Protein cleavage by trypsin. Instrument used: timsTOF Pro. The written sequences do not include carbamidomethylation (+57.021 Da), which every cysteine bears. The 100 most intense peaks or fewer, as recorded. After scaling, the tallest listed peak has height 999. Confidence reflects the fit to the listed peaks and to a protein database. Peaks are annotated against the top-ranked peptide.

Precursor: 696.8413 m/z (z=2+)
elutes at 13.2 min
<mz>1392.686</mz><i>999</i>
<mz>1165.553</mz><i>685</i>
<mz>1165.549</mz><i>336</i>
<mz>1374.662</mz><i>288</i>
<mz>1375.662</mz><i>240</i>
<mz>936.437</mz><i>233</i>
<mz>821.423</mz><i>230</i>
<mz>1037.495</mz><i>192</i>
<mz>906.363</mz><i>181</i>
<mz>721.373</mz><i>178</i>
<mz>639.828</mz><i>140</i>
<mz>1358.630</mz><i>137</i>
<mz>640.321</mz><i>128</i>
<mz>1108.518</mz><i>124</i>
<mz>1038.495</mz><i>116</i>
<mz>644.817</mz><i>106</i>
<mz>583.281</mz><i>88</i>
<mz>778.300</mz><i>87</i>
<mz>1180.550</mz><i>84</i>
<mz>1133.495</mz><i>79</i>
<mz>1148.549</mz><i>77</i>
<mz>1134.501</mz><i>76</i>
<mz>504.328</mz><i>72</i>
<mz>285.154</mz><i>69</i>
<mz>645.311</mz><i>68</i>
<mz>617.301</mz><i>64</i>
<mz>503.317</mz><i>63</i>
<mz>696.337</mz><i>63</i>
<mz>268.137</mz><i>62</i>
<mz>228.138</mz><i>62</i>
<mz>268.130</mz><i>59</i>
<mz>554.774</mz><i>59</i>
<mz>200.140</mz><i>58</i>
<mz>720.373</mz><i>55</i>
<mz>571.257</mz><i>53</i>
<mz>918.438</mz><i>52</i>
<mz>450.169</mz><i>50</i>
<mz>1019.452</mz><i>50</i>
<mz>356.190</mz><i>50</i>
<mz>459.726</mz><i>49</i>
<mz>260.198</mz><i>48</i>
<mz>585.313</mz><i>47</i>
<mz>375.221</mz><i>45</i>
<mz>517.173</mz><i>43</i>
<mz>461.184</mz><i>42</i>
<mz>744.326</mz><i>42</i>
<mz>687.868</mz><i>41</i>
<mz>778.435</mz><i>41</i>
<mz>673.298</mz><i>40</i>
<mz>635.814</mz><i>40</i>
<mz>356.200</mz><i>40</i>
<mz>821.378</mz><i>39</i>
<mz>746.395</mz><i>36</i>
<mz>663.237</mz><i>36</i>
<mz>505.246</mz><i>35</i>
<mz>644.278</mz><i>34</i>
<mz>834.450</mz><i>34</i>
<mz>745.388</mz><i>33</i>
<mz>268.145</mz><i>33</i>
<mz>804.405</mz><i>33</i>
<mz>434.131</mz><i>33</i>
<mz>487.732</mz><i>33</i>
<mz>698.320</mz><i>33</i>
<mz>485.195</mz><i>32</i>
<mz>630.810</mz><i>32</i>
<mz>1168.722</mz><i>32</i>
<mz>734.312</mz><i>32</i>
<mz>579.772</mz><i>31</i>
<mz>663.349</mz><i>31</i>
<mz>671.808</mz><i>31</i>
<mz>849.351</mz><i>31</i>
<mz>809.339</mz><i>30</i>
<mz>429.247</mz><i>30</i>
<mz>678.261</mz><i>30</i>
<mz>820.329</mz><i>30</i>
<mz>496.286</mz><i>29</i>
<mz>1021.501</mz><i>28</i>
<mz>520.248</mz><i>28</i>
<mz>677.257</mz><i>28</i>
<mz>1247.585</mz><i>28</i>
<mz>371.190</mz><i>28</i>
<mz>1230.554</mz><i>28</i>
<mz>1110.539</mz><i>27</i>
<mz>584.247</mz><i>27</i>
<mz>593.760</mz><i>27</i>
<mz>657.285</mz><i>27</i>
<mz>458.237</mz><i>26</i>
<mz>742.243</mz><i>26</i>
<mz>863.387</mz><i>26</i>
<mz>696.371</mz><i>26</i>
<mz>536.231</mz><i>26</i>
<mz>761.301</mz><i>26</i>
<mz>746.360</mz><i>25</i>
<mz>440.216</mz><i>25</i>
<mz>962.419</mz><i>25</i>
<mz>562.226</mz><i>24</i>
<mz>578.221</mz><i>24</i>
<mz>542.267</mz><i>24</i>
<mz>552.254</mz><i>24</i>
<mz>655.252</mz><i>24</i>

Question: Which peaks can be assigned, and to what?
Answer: 260.198 y2 +IK, 375.221 y3 +D, 503.317 y4 +K, 663.349 y5 +C, 720.373 y6 +G, 821.423 y7 +T, 936.437 y8 +D, 1037.495 y9 +T, 1108.518 y10 +A, 554.774 y10++, 1165.553 y11 +G, 583.281 y11++, 639.828 y12++ +I, 228.138 b2 +NI, 285.154 b3 +G, 356.190 b4 +A, 1133.495 b11, 804.405 y7-NH3, 918.438 y8-H2O, 459.726 y8-H2O++, 1148.549 y11-NH3, 630.810 y12-H2O++, 268.130 b3-NH3, 440.216 b5-NH3, 200.140 a2, 1392.686 precursor, 434.131 int. DTGC, 461.184 int. GCKD, 1038.495 y9 13C, 1134.501 b11 13C

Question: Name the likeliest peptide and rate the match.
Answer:
* NIGATDTGCKDIK [confident]

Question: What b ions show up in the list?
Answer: b2, b3, b4 and b11.